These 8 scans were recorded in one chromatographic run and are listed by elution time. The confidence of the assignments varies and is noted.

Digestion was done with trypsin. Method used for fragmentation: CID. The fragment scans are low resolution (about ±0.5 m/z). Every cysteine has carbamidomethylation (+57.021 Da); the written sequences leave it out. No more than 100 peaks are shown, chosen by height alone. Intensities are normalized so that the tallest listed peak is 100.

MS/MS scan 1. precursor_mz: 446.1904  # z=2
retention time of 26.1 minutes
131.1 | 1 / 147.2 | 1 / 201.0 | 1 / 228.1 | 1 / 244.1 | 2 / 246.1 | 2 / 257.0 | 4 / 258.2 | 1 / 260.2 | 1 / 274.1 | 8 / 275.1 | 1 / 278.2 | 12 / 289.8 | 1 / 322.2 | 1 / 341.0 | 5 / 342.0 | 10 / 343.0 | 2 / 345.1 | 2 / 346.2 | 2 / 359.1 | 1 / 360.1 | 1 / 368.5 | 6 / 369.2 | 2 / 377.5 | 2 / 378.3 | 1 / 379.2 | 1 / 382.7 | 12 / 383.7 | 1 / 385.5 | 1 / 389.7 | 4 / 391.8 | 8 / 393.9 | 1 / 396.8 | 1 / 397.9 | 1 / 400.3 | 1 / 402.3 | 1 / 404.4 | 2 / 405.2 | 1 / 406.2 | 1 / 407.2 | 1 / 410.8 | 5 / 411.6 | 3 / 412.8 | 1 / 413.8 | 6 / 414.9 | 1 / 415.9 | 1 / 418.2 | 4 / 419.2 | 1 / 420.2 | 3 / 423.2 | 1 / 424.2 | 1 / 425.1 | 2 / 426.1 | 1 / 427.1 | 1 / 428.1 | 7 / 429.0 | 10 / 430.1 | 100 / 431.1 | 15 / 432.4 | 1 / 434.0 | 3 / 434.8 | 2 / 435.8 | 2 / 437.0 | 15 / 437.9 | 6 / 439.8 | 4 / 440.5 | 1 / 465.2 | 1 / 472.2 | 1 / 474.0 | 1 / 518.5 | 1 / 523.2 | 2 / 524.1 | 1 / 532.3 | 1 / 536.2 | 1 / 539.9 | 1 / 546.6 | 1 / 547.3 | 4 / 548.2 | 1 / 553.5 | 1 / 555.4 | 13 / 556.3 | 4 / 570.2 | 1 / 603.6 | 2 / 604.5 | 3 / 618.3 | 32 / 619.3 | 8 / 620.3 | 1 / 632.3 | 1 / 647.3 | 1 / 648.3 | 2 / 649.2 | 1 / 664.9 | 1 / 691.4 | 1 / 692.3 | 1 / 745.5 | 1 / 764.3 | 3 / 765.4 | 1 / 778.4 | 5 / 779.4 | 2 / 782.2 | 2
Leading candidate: no confident match

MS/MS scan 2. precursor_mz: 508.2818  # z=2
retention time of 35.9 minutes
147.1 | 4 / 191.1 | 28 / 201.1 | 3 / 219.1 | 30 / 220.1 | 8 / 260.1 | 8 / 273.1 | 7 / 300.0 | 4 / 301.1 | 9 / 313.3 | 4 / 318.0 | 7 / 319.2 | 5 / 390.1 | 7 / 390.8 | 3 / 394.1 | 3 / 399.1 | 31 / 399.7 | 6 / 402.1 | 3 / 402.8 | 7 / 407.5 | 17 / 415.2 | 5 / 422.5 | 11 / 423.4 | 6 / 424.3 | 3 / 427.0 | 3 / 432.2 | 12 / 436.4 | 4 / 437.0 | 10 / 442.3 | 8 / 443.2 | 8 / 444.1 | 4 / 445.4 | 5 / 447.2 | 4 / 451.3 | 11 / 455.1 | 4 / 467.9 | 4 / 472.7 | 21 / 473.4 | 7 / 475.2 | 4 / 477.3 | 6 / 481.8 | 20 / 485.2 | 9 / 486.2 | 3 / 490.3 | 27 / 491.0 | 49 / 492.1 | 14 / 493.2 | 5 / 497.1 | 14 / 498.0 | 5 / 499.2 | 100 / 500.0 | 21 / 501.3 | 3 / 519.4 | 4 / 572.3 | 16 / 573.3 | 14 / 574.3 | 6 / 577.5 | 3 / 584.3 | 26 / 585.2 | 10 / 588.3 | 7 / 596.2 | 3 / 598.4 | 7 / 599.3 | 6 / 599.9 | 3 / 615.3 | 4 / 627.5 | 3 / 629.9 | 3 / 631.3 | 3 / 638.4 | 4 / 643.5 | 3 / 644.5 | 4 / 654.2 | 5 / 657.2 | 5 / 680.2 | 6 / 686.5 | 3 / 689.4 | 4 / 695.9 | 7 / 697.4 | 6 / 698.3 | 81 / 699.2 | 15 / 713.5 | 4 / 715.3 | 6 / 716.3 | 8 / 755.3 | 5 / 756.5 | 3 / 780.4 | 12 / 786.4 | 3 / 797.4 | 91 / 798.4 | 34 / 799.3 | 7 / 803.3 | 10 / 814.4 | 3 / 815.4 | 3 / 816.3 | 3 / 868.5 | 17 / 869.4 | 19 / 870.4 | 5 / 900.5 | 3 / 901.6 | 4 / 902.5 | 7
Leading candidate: AFVNSPVGPK
Chance of being right: 0.95
Calculated mass: 1014.5498 Da
Mass error: -0.8 ppm
Share of listed intensity explained: 50%
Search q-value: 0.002
Peak annotations: 147.1 -> y1; 191.1 -> a2; 201.1 -> b2-H2O; 219.1 -> b2; 301.1 -> y3; 399.1 -> y8++; 415.2 -> b4-NH3; 432.2 -> b4; 472.7 -> y9++; 499.2 -> parent-H2O++; 584.3 -> y6; 585.2 -> y6 iso1; 697.4 -> b7-H2O; 698.3 -> y7; 699.2 -> y7 iso1; 715.3 -> b7; 755.3 -> b8-NH3; 780.4 -> y8-NH3; 797.4 -> y8; 798.4 -> y8 iso1; 869.4 -> b9; 870.4 -> b9 iso1

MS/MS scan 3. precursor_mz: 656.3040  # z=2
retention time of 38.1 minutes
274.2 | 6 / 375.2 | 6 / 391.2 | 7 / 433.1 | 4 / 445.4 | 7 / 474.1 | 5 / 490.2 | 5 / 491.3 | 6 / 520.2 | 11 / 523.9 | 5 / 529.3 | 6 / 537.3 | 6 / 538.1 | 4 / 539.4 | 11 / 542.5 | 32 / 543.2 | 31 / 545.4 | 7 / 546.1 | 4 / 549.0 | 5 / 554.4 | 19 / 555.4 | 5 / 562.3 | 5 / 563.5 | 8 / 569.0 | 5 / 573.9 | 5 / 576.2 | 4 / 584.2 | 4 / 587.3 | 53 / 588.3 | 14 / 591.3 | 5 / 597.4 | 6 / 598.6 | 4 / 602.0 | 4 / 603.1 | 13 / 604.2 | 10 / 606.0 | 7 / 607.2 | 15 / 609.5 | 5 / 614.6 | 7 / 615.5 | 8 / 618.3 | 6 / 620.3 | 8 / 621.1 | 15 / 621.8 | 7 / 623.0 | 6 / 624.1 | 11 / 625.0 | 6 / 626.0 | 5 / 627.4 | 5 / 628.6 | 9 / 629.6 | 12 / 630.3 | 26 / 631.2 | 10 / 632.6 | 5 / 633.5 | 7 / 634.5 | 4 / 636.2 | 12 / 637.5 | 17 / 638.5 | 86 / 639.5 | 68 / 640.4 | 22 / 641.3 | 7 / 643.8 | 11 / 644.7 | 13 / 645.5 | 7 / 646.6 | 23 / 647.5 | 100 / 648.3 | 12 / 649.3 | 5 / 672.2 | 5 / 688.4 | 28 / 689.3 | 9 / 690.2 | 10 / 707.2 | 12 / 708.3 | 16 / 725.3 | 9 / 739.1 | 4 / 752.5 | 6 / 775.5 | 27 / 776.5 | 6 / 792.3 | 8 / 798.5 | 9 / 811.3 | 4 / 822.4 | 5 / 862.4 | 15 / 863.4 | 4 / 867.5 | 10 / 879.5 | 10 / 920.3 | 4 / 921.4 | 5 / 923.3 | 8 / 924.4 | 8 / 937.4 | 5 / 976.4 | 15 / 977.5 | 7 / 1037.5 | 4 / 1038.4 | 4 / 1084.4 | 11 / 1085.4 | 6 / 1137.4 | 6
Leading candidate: GFMNSSTPVTDR
Chance of being right: 0.99
Calculated mass: 1310.5925 Da
Mass error: +0.7 ppm
Share of listed intensity explained: 35%
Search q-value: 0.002
Peak annotations: 391.2 -> y3; 433.1 -> b4-NH3; 490.2 -> y4; 520.2 -> b5-NH3; 537.3 -> b5; 554.4 -> y10++; 587.3 -> y5; 588.3 -> y5 iso1; 607.2 -> b6-NH3; 624.1 -> b6; 625.0 -> b6 iso1; 647.5 -> parent-H2O++; 688.4 -> y6; 689.3 -> y6 iso1; 707.2 -> b7-H2O; 708.3 -> b7-NH3; 725.3 -> b7; 775.5 -> y7; 776.5 -> y7 iso1; 822.4 -> b8; 862.4 -> y8; 863.4 -> y8 iso1; 921.4 -> b9; 976.4 -> y9; 977.5 -> y9 iso1; 1137.4 -> b11

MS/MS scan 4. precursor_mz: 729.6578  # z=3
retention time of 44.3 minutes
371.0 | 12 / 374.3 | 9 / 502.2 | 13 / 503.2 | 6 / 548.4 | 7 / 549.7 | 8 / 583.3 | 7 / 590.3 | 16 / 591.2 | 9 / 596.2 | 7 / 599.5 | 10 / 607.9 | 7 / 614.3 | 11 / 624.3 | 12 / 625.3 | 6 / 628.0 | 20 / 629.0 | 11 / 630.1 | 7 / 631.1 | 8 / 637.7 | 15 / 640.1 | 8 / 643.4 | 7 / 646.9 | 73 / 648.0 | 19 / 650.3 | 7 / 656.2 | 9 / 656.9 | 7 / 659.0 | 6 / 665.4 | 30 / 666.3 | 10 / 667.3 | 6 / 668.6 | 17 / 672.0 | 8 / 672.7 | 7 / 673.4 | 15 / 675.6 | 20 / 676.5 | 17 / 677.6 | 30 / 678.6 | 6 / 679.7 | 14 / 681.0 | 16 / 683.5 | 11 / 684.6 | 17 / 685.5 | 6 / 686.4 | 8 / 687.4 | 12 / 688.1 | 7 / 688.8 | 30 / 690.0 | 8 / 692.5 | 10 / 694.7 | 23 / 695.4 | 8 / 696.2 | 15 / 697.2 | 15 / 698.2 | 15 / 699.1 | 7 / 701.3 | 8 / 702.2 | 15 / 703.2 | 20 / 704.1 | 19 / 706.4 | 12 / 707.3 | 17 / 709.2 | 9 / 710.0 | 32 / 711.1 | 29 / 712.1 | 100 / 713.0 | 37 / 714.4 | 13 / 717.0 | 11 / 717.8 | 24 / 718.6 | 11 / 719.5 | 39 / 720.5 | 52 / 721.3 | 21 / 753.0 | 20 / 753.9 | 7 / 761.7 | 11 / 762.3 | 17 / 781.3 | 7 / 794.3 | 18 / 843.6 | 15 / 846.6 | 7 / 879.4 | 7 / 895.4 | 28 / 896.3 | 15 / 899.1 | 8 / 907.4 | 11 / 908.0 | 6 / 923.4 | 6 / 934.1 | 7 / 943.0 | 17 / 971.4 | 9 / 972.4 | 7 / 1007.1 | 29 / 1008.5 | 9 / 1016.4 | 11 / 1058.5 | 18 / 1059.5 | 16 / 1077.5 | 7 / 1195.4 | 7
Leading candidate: SRGEDDEDFQITEYQAQR
Chance of being right: 0.98
Calculated mass: 2185.9512 Da
Mass error: +0.2 ppm
Share of listed intensity explained: 20%
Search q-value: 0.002
Peak annotations: 374.3 -> y3; 502.2 -> y4; 590.3 -> b10++; 646.9 -> b11++; 665.4 -> y5; 666.3 -> y5 iso1; 761.7 -> b13++; 794.3 -> y6; 843.6 -> b14++; 879.4 -> y14++; 895.4 -> y7; 896.3 -> y7 iso1; 907.4 -> b15++; 943.0 -> b16++; 1007.1 -> b17++; 1008.5 -> y8

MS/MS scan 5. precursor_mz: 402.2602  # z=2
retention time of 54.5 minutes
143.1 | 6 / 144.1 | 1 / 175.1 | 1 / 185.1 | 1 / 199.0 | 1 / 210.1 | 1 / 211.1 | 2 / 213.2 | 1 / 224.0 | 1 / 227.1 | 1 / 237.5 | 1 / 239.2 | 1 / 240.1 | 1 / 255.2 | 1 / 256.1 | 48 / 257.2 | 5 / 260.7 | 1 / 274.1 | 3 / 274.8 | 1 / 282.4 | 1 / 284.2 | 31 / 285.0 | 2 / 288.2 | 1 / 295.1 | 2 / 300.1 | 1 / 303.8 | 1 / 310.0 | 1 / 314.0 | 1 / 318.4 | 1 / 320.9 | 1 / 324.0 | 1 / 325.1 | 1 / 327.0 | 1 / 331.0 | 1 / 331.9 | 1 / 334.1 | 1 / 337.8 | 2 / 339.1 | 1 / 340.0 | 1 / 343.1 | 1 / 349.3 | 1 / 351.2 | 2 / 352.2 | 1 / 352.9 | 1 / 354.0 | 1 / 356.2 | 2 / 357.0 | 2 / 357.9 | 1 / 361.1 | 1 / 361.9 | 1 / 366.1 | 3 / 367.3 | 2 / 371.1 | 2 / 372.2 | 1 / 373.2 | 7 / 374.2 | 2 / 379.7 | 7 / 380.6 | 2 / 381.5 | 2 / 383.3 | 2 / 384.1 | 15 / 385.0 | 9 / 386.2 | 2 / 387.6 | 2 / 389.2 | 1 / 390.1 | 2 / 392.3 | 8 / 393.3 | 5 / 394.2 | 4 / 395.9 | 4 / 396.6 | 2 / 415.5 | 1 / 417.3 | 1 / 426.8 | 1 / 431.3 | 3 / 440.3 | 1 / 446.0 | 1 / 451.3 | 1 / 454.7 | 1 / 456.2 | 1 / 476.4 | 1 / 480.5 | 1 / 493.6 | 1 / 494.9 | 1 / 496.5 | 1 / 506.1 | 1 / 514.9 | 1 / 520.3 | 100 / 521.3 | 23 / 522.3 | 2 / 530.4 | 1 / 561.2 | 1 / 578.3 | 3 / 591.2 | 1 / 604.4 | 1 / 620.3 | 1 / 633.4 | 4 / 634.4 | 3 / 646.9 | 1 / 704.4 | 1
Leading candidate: unassigned

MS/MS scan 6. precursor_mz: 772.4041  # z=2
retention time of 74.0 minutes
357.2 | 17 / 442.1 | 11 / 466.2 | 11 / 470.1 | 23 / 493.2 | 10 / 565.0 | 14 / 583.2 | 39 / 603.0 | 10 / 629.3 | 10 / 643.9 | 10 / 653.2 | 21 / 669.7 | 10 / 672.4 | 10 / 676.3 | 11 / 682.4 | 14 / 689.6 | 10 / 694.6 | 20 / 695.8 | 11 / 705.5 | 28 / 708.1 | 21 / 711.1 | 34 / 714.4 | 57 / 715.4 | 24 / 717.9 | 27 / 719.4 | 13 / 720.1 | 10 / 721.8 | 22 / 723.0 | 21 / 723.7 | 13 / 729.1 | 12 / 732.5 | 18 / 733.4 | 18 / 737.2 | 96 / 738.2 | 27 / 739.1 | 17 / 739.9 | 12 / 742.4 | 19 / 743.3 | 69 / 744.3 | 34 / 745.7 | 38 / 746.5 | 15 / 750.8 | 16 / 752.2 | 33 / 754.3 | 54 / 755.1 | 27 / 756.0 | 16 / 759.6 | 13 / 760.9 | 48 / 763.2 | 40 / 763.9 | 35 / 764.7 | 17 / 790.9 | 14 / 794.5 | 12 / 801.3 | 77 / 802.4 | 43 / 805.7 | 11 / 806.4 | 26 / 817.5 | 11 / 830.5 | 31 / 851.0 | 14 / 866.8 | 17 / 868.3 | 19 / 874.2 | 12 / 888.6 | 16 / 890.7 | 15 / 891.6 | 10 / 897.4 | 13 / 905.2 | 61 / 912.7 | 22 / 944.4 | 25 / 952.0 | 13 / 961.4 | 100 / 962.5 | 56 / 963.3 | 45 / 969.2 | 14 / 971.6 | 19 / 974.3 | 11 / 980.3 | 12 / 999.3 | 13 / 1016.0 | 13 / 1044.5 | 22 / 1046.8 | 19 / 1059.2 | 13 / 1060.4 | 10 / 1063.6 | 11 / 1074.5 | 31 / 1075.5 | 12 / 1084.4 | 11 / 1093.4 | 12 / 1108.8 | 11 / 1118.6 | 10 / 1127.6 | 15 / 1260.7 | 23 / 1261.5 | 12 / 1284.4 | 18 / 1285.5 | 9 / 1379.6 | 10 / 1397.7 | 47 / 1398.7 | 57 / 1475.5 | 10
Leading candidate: GLIDALCSPDELIK
Chance of being right: 0.95
Calculated mass: 1542.7963 Da
Mass error: -1.7 ppm
Share of listed intensity explained: 33%
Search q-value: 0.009
Peak annotations: 470.1 -> b5; 583.2 -> b6; 714.4 -> y6; 715.4 -> y6 iso1; 743.3 -> b7; 744.3 -> b7 iso1; 763.2 -> parent-H2O++; 801.3 -> y7; 802.4 -> y7 iso1; 830.5 -> b8; 944.4 -> y8-NH3; 961.4 -> y8; 962.5 -> y8 iso1; 1074.5 -> y9; 1075.5 -> y9 iso1; 1260.7 -> y11; 1261.5 -> y11 iso1; 1379.6 -> b13-H2O; 1397.7 -> b13

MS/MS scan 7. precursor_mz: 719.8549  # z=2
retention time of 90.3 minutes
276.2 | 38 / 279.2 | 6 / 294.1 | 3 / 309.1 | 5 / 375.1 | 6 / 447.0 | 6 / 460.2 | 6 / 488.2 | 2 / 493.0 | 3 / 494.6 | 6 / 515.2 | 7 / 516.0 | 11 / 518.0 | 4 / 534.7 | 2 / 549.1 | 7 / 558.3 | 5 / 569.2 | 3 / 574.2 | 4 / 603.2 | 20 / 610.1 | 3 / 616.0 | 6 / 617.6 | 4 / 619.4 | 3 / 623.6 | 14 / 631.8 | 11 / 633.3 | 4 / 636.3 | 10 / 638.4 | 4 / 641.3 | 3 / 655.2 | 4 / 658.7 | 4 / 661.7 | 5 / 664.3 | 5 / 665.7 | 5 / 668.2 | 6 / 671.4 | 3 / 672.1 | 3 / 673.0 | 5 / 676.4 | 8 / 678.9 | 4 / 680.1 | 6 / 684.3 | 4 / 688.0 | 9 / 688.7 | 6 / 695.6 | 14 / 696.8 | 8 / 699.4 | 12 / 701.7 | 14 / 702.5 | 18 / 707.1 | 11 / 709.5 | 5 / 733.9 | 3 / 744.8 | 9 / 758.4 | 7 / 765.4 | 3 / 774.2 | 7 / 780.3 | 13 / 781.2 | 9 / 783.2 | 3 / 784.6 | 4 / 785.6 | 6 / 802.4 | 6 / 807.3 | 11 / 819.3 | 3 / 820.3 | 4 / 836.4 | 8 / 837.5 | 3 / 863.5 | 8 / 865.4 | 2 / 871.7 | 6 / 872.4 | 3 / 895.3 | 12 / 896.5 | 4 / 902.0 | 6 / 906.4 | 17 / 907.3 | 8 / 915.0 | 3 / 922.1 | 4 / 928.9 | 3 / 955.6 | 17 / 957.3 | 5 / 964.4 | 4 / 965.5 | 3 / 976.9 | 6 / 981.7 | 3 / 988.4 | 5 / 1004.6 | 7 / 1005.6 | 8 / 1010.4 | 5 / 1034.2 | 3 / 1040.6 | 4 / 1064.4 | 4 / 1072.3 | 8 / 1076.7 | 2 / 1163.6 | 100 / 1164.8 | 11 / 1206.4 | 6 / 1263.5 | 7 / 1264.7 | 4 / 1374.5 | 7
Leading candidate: no peptide assigned

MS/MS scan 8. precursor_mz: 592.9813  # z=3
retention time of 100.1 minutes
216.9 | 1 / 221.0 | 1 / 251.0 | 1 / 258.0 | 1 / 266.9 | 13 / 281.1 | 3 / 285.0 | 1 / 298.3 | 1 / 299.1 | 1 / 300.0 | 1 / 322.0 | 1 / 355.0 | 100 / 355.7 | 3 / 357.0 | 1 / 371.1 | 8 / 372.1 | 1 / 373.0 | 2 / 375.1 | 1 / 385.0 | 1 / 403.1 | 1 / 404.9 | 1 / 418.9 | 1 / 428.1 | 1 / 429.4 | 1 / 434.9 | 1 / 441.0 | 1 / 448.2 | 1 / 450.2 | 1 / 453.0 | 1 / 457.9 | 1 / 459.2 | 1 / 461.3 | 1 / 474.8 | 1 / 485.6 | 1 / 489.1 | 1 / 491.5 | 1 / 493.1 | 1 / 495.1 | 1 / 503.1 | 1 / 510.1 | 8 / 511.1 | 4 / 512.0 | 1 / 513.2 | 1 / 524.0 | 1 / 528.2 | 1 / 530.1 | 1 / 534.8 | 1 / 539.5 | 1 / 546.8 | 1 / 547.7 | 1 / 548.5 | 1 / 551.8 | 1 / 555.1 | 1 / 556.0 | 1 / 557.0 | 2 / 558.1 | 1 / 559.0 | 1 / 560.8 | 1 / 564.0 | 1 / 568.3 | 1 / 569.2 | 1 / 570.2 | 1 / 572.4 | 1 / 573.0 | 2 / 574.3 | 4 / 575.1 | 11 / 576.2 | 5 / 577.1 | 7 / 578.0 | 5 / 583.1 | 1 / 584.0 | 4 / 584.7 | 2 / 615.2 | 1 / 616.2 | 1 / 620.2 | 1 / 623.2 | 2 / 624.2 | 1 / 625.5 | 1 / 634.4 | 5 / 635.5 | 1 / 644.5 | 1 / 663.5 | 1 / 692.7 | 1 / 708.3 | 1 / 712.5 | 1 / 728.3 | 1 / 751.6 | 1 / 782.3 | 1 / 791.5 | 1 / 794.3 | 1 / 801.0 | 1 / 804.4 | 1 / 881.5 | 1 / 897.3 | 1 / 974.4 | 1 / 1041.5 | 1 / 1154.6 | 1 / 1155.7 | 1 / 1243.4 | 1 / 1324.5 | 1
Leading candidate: IDQAQELVSGLLGMFR
Chance of being right: 0.90
Calculated mass: 1775.9240 Da
Mass error: -1.1 ppm
Share of listed intensity explained: 5%
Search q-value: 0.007
Peak annotations: 510.1 -> y4; 634.4 -> b12++